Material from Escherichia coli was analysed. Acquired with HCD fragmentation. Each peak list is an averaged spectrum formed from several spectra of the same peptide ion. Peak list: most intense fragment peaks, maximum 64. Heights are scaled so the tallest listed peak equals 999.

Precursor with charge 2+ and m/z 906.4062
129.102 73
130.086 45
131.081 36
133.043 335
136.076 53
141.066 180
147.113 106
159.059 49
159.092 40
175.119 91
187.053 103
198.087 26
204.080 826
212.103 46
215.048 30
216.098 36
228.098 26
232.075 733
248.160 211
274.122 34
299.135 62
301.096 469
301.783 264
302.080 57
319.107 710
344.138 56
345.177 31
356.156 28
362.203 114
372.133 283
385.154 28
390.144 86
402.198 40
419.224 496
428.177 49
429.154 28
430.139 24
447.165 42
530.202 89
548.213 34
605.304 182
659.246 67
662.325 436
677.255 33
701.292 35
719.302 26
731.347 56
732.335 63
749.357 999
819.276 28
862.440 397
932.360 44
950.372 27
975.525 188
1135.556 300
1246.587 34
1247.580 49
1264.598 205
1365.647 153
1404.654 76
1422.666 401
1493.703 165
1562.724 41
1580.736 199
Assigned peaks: y1-18 at 129.102; y1-17 at 130.086; a1 at 133.043; y1 at 147.113; immonium W at 159.092; int(NT-18) at 198.087; a2 at 204.080; int(NT) at 216.098; b2 at 232.075; y2 at 248.160; int(C[+57.0215]L) at 274.122; b3-18 at 301.096; b3 at 319.107; y3-17 at 345.177; y3 at 362.203; b4-18 at 372.133; b4 at 390.144; y4-17 at 402.198; y4 at 419.224; b5-18 at 429.154; b5 at 447.165; b6-18 at 530.202; b6 at 548.213; y5 at 605.304; b7-18 at 659.246; y6 at 662.325; b7 at 677.255; y7-18 at 731.347; y7-17 at 732.335; y7 at 749.357; b8-18 at 819.276; y8 at 862.440; b9-18 at 932.360; b9 at 950.372; y9 at 975.525; y10 at 1135.556; y11-18 at 1246.587; y11-17 at 1247.580; y11 at 1264.598; y12 at 1365.647; y13-18 at 1404.654; y13 at 1422.666; y14 at 1493.703; y15-18 at 1562.724; y15 at 1580.736
Putative peptide: C[+57.0215]ASAGTQ[+0.9840]C[+57.0215]LISGWGNTK (very strong, 99%)
Modified residues: carbamidomethylation on C1, deamidation on Q7 and carbamidomethylation on C8
Calculated monoisotopic mass: 1810.7978 Da
Intensity explained: 88%
Bond coverage: 15 of 16
Residues whose order the peaks leave open: C1-A2